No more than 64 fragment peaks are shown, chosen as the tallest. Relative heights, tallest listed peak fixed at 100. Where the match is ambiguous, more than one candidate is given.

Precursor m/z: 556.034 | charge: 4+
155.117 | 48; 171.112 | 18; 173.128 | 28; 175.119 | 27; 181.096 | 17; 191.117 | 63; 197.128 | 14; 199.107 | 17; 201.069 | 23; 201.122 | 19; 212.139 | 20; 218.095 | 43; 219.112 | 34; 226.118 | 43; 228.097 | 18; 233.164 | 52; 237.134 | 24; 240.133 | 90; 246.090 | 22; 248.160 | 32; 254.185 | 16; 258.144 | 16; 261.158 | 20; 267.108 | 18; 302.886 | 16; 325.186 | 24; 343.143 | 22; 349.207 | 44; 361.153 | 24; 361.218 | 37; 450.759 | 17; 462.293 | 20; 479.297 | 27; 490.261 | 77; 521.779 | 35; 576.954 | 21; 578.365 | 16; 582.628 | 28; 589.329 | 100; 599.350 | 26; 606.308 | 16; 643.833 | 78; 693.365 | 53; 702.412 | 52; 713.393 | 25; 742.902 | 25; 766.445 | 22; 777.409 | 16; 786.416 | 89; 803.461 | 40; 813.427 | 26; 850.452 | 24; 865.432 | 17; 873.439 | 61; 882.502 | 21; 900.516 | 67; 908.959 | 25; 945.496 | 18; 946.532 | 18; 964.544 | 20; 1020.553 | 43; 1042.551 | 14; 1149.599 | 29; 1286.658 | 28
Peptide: GSLFAC[Propionamide]SVVHEGLHNHLTTK
Posterior probability: 0.90
PTMs: propionamide on C6
Formula: C97H153N29O29S
Theoretical neutral mass: 2220.1110 Da
Cleavages seen: 15 of 19
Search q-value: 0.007
Fragment ions:
155.117 | 48 "?"; 171.112 | 18 "?"; 173.128 | 28 "?"; 175.119 | 27 "?"; 181.096 | 17 "?"; 191.117 | 63 "?"; 197.128 | 14 "?"; 199.107 | 17 "?"; 201.069 | 23 "?"; 201.122 | 19 "?"; 212.139 | 20 "?"; 218.095 | 43 "?"; 219.112 | 34 "?"; 226.118 | 43 "?"; 228.097 | 18 "?"; 233.164 | 52 "?"; 237.134 | 24 "?"; 240.133 | 90 "b3-H2O"; 246.090 | 22 "?"; 248.160 | 32 "y2"; 254.185 | 16 "?"; 258.144 | 16 "b3"; 261.158 | 20 "?"; 267.108 | 18 "?"; 302.886 | 16 "?"; 325.186 | 24 "?"; 343.143 | 22 "internal C[Propionamide]SV-H2O"; 349.207 | 44 "y3"; 361.153 | 24 "internal C[Propionamide]SV"; 361.218 | 37 "?"; 450.759 | 17 "?"; 462.293 | 20 "y4"; 479.297 | 27 "?"; 490.261 | 77 "?"; 521.779 | 35 "?"; 576.954 | 21 "?"; 578.365 | 16 "?"; 582.628 | 28 "y15³⁺"; 589.329 | 100 "?"; 599.350 | 26 "y5"; 606.308 | 16 "y16³⁺"; 643.833 | 78 "y11²⁺"; 693.365 | 53 "y12²⁺"; 702.412 | 52 "?"; 713.393 | 25 "y6"; 742.902 | 25 "y13²⁺"; 766.445 | 22 "?"; 777.409 | 16 "y14-H2O²⁺"; 786.416 | 89 "y14²⁺"; 803.461 | 40 "?"; 813.427 | 26 "?"; 850.452 | 24 "y7"; 865.432 | 17 "?"; 873.439 | 61 "y15²⁺"; 882.502 | 21 "?"; 900.516 | 67 "?"; 908.959 | 25 "y16²⁺"; 945.496 | 18 "?"; 946.532 | 18 "?"; 964.544 | 20 "?"; 1020.553 | 43 "y9"; 1042.551 | 14 "?"; 1149.599 | 29 "y10"; 1286.658 | 28 "y11"

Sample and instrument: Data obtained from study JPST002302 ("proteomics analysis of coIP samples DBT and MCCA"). This sample is of Mus musculus origin. Sample conditions: genotype: wild type; treatment: IgG control pull-down. Peptides were produced with trypsin as the protease. Spectra were recorded on Q Exactive using HCD fragmentation.